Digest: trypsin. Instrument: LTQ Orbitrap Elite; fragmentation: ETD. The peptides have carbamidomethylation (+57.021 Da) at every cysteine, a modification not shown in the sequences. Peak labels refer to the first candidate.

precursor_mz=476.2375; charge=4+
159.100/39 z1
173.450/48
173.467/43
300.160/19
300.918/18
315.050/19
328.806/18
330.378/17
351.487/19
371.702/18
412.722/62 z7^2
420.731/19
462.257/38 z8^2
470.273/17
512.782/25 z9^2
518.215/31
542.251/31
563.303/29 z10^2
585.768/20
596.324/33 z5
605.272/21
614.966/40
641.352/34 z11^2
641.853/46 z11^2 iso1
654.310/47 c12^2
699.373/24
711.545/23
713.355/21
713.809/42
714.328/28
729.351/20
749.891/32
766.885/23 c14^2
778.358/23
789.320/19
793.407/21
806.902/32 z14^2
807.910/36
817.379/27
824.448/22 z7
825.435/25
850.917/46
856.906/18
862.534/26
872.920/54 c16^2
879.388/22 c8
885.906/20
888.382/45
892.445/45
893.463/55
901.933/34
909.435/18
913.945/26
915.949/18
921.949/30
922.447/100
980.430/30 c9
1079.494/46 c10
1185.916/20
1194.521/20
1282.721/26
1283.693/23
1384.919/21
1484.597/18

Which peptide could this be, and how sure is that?
GESDTDRTTVEVKPDPR (confidence 0.99)

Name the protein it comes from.
Dyslexia-associated protein KIAA0319-like protein (Kiaa0319l, Q8K135), residues 770 to 786 (shared; other genes: 1).